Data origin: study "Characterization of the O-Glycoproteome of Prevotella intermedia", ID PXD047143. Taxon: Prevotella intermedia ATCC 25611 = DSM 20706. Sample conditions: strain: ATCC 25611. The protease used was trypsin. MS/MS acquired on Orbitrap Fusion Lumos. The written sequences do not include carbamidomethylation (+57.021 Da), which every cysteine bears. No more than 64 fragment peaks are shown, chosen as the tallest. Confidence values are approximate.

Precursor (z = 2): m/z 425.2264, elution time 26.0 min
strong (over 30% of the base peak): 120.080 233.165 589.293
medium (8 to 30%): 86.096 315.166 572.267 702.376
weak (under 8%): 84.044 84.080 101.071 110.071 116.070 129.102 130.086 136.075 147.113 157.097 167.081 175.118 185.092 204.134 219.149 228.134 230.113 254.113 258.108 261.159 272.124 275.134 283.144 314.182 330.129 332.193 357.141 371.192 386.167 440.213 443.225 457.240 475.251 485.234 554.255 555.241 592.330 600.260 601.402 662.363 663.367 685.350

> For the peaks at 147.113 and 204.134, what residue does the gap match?
With a residue mass of 57.021, glycine (G) matches the gap of 57.021.

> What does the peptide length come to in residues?
It contains 8 residues.

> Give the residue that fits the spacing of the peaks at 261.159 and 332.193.
The gap amounts to 71.034; the matching residue is alanine (A) at residue mass 71.037.

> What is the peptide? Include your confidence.
LFAQEGGK - 85%; FLAQEGGK - 5%
Two adjacent residues could be the other way round.

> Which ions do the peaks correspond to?
147.113  y1
204.134  y2
261.159  b2
332.193  b3
589.293  b5
129.102  y1-18
130.086  y1-17
314.182  b3-18
443.225  b4-17
572.267  b5-17
233.165  a2
230.113  QE-28 internal
258.108  QE internal
386.167  AQEG internal
84.044  E-18 immonium
84.080  K-17 immonium
86.096  L/I immonium
101.071  Q immonium
120.080  F immonium

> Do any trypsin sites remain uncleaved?
Count: 0.

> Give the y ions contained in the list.
y1 and y2.